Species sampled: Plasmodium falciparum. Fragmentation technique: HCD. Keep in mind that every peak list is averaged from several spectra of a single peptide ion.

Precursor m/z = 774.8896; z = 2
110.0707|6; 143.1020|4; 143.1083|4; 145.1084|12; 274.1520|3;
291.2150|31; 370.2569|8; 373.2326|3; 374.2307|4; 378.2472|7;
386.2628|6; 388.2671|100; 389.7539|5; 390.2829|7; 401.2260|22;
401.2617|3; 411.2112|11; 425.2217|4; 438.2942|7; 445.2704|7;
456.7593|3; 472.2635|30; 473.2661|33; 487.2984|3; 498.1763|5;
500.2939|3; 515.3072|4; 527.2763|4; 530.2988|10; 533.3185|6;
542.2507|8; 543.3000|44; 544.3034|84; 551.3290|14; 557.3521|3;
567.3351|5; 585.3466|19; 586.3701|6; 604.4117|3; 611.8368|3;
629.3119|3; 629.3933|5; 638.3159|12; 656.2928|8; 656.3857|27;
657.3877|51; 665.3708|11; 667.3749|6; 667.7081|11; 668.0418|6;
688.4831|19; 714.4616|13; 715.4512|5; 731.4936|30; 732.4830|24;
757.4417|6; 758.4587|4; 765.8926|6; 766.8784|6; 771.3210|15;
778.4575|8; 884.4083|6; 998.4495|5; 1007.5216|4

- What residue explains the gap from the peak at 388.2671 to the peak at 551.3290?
  Peak-to-peak difference 163.0619; matches tyrosine (Y), residue mass 163.0633.

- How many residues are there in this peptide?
  Its length is 10 residues.

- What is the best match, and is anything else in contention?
  [+144.1021]-EHMNDINYPK[+144.1021]
Probability: 99%
Alternative assignments: nothing close

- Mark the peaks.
  110.0707 (Imm-H), 145.1084 (tag ion), 274.1520 (b1), 291.2150 (y1), 370.2569 (y2-H2O), 388.2671 (y2), 411.2112 (b2), 498.1763 (int HMND), 533.3185 (y3-H2O), 542.2507 (b3), 551.3290 (y3), 629.3119 (y9-H2O++), 638.3159 (y9++), 656.2928 (b4), 665.3708 (y4), 771.3210 (b5), 778.4575 (y5), 884.4083 (b6), 998.4495 (b7), 1007.5216 (y7)

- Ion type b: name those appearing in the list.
  b1, b2, b3, b4, b5, b6 and b7.